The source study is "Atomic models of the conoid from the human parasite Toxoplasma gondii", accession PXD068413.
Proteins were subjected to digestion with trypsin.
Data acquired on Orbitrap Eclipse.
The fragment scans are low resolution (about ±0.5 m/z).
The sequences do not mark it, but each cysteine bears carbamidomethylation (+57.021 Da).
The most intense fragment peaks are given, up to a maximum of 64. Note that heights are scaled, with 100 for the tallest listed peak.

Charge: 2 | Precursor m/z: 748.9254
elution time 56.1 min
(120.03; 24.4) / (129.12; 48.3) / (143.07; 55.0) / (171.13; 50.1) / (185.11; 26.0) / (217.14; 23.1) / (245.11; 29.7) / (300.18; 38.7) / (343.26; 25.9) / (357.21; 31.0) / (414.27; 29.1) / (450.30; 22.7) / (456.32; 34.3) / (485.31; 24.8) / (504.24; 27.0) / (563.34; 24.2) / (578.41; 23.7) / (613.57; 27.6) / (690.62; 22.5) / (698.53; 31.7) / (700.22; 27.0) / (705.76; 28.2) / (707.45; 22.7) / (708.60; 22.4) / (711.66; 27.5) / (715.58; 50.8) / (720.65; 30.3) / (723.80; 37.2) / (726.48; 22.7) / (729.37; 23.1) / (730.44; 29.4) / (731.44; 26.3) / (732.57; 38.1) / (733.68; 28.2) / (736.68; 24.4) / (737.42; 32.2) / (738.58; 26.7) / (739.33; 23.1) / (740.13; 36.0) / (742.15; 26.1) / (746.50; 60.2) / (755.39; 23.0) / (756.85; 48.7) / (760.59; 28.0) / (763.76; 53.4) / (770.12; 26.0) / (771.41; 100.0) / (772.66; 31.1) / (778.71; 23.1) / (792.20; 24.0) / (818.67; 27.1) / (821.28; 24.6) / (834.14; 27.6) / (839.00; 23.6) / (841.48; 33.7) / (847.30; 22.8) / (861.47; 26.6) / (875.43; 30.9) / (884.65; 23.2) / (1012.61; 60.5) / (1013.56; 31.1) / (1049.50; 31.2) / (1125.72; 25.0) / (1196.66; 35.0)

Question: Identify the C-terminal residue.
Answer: R (arginine).

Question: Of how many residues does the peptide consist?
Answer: 15 residues.

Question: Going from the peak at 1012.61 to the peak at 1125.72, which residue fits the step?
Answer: Between the peaks lies a gap of 113.11, matching leucine or isoleucine (L/I), for which the residue mass is 113.08.

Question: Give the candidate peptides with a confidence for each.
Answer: KATALGALAEDIPAR (prob. 0.99)

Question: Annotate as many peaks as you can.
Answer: 343.26 (y3), 456.32 (y4), 700.22 (y6), 771.41 (y7), 884.65 (y8), 1012.61 (y10), 1125.72 (y11), 563.34 (y11 2+), 1196.66 (y12), 485.31 (b5), 613.57 (b7), 726.48 (b8), 740.13 (prec-H2O 2+), 1013.56 (y10 isotope)

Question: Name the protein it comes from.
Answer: Uncharacterized protein (TGME49_258090, S8GBZ2), residues 855 to 869.

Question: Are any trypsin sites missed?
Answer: Yes: after K1 (1 in all).

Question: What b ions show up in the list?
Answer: b5, b7 and b8.

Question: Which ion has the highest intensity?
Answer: The peak at m/z 771.41 comes from y7, that is, the last 7 residues (AEDIPAR), charge 1+.